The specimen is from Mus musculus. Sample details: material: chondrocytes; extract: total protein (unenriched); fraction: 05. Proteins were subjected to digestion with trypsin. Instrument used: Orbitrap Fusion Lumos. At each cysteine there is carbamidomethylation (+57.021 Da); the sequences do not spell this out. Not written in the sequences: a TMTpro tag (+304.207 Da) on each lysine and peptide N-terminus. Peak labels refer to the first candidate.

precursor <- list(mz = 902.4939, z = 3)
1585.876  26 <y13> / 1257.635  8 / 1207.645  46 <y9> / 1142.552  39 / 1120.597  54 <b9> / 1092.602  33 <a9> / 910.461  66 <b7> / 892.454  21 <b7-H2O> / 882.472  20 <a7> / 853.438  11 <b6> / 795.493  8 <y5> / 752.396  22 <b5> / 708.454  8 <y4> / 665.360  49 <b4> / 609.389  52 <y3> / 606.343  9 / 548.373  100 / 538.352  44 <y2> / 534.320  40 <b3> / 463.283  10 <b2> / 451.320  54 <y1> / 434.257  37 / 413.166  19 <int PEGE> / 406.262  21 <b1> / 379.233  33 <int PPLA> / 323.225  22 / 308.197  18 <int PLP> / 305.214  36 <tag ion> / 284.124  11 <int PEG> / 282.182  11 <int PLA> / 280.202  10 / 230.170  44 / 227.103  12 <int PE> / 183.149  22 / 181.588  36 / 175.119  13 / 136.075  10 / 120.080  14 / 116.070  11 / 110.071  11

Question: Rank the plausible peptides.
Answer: TGAMSTGPLPPLAPEGESVASK
Estimated confidence: 0.99